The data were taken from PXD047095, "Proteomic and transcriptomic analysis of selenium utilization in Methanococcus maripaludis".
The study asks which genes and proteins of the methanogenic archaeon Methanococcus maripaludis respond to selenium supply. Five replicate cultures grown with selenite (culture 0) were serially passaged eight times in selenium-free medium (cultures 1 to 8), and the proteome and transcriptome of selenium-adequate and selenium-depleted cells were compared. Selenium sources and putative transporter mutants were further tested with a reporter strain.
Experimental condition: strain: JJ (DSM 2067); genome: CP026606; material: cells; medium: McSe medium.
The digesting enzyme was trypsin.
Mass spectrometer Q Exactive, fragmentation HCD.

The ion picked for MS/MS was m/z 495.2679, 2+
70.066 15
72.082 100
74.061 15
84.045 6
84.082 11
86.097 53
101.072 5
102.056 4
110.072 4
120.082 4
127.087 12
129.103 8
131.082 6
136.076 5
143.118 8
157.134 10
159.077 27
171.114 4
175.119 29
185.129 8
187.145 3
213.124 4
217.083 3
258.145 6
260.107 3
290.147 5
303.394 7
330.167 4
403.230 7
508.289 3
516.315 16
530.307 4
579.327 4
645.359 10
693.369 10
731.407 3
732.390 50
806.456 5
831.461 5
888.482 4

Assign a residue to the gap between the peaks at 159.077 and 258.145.
The separation is 99.068, consistent with valine (V) at residue mass 99.068.

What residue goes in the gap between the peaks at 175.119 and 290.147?
The two peaks differ by 115.028; this matches aspartate (D), residue mass 115.027.

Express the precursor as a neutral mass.
The neutral mass is 988.521 Da, from (m/z − 1.00728) × 2.

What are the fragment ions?
72.08 is immonium V, 86.10 is immonium L/I, 732.39 is y6, 175.12 is y1, 159.08 is b2, 516.32 is y4, 74.06 is a1, 645.36 is y5, 403.23 is y3, 131.08 is a2, 258.15 is b3, 290.15 is y2, 831.46 is y7, 888.48 is y8, 330.17 is internal-SQ[+0.9840]L, 217.08 is internal-SQ[+0.9840]

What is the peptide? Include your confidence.
TGVSQ[+0.9840]LLDR
Conf.: confident
Lower-ranked matches: none found

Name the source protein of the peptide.
DNA-directed RNA polymerase (rpoB_2, A0A2L1CD67), residues 409 to 417; it is shared, with other genes numbering 3.